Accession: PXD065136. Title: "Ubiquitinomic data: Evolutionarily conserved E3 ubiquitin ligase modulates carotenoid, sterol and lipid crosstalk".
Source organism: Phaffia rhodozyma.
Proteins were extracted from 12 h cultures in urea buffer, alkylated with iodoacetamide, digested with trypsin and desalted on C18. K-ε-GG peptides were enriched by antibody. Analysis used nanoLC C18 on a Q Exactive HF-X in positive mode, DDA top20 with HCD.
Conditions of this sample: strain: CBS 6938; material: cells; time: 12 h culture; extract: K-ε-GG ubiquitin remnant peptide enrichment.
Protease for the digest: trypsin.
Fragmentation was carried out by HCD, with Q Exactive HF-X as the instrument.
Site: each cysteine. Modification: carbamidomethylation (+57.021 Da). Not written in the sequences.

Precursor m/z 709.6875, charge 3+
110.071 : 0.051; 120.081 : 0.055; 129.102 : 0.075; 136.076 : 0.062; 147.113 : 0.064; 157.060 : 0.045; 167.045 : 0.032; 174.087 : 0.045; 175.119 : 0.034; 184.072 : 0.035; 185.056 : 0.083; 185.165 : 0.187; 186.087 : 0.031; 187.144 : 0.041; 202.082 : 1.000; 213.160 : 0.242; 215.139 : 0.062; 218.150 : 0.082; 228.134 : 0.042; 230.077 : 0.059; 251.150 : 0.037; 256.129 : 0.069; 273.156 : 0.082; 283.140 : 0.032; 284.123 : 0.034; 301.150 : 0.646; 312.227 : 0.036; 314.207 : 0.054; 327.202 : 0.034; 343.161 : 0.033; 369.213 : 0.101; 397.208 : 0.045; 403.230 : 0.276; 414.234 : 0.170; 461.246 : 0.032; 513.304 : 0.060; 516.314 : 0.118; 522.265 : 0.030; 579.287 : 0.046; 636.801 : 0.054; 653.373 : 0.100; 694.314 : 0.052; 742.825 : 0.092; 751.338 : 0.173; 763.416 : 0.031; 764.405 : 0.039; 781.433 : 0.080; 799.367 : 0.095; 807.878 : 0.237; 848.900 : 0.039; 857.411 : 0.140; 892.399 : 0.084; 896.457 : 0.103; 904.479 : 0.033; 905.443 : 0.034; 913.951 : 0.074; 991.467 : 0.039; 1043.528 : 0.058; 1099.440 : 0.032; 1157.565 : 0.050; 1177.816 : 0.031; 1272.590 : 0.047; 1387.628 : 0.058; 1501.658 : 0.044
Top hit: SNVLVLNDDNFDQHIGQAK (very high, 99%)
Modifications: none; Formula: C91H143N27O32; Matched intensity: 87%; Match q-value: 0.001; Source protein: protein disulfide-isomerase (A0A0F7SW28); Position in protein: 16-34; Order not fixed by the main ion series: S1-N2, G16-Q17
Ion assignments: 202.082 b2, 301.150 b3, 403.230 y4, 213.160 internal VL, 807.878 y14++, 185.165 internal VL-CO, 751.338 y13++, 414.234 b4, 857.411 y15++, 516.314 y5, 896.457 y8, 653.373 y6, 799.367 y14-NH3++, 742.825 y13-NH3++, 185.056 b2-NH3, 218.150 y2, 273.156 a3, 781.433 y7, 129.102 y1-H2O, 913.951 y16++, 147.113 y1, 513.304 b5, 230.077 internal ND, 1043.528 y9, 1387.628 y12, 120.081 imm. F, 636.801 y11++, 694.314 y12++, 110.071 imm. H, 1157.565 y10, 1272.590 y11, 579.287 y10++, 397.208 b4-NH3, 174.087 a2, 1501.658 y13, 228.134 internal LN, 764.405 y7-NH3, 848.900 y15-NH3++, 251.150 internal HI, 312.227 internal VLV, 184.072 b2-H2O, 284.123 b3-NH3, 905.443 y16-NH3++, 327.202 internal NVL, 343.161 internal LND, 283.140 b3-H2O, 186.087 internal GQ, 522.265 y9++